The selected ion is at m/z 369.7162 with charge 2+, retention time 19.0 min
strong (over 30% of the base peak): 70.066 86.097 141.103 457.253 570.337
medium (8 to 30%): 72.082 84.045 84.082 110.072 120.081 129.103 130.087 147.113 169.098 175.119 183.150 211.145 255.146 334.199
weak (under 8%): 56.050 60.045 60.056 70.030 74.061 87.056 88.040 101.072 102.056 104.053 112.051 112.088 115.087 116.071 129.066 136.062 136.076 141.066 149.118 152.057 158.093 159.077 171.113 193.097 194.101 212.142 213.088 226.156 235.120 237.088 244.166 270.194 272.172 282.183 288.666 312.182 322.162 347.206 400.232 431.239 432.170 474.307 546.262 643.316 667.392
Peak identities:
imm P	70.066
imm L/I	86.097
internal GA-CO	101.072
imm R-NH3	112.088
internal GA	129.066
a2	141.103
y1-NH3	158.093
b2	169.098
internal LG	171.113
y1	175.119
internal PL-CO	183.150
internal PL	211.145
y2-NH3	255.146
y2	272.172
b3	282.183
y7²⁺	334.199
y4	400.232
y5	457.253
y6	570.337
y7	667.392
What it could be:
  APLGGAPR: 0.99
Error: -0.8 ppm; Intensity explained: 65%; Cleavages seen: 6 of 7; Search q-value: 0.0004; Protein: Phosphomevalonate kinase (PMVK, Q15126); Order not fixed by the main ion series: G5-A6

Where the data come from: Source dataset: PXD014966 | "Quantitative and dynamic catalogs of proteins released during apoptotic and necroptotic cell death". Taxonomy: Homo sapiens. Urea denaturation and sonication, DTT reduction, iodoacetamide alkylation, LysC/trypsin overnight digestion, C18 StageTip cleanup; label-free LC-MS/MS on Orbitrap instruments. Cleavage enzyme: trypsin. The data were collected using HCD fragmentation.